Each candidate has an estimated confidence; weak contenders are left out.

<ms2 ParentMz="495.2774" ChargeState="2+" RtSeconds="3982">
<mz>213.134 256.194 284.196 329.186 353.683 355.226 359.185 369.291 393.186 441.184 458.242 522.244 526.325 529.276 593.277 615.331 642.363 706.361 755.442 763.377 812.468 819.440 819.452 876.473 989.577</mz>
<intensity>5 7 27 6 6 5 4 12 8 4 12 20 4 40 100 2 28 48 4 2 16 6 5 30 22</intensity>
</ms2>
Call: LGLIAEM(ox)AR - 0.99
Modified residues: oxidation on M7 | Mass error: +2.7 ppm | Backbone bonds with an ion: 6 of 8 | Protein match: Mitochondrial ribosomal protein S34 S homeolog (mrps34.S, Q7ZWW8) | Protein positions: 7-15 | Observed mass: 988.540 Da | Order not shown by the fragments: M7-R9
Peaks accounted for: b3+ (284.20); y6++ (353.68); y3+ (393.19); y4-CH4SO+ (458.24); y4+ (522.24); y5-CH4SO+ (529.28); y5+ (593.28); y6-CH4SO+ (642.36); y6+ (706.36); y7-CH4SO+ (755.44); y8-CH4SO+ (812.47); y7+ (819.44); y8+ (876.47)

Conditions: Derived from Xenopus laevis. Sample details: material: chromatin immunoprecipitate from sperm nuclei replicated in egg extract; extract: formaldehyde cross-linked chromatin immunoprecipitation, in-gel tryptic digest. Enzyme used for proteolysis: trypsin. Spectra from TripleTOF 4600.